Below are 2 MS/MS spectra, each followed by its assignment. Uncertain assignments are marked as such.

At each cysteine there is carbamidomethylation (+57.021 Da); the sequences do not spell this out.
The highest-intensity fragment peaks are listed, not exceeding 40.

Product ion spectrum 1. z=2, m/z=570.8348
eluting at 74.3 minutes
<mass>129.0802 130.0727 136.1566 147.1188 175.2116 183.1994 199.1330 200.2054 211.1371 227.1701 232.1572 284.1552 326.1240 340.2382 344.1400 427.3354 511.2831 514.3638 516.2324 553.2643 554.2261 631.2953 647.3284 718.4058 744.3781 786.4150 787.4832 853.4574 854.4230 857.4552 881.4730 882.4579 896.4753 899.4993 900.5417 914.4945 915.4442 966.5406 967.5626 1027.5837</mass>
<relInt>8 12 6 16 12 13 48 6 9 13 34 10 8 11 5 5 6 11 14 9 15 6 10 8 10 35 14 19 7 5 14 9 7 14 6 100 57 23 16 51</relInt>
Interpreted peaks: 631.2953: y5 | 744.3781: y6 | 857.4552: y7 | 914.4945: y8 | 1027.5837: y9 | 227.1701: b2 | 718.4058: b7 | 881.4730: b8 | 896.4753: y8-18 | 853.4574: a8
Rank 1: ILGLLDAYLK with a sodium ion in place of a proton (+21.982 Da); the site is not settled
ID confidence: probable
Neutral mass: 1139.655 Da

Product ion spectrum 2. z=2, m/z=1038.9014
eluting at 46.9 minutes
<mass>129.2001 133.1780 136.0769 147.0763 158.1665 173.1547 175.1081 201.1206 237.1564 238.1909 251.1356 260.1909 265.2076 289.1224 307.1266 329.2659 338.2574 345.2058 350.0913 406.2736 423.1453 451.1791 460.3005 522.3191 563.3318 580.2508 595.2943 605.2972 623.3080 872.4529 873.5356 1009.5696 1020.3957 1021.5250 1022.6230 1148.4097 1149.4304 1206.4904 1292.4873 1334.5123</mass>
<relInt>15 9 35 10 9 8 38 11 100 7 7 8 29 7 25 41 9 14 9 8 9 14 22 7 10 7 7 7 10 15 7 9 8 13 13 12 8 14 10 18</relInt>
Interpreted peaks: 1148.4097: y9 | 1334.5123: y11 | 451.1791: b4 | 136.0769: imm Y | 1149.4304: y9 M+1
Rank 1: TYADYESVNECMEGVCK and a sodium ion in place of a proton (+21.982 Da), position not fixed by the fragments
ID confidence: possible
Neutral mass: 2075.788 Da

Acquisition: The sample analysed here came from Homo sapiens. Sample details: run type: fraction series; strain: HCCLM3; material: cultured cells; health: hepatocellular carcinoma; medium: DMEM with 10% fetal bovine serum; extract: whole-cell lysate tryptic peptides, high-pH reversed-phase fractionated; fraction: 3. The sample was digested using trypsin. Precursors were fragmented using HCD; instrument: Q Exactive HF.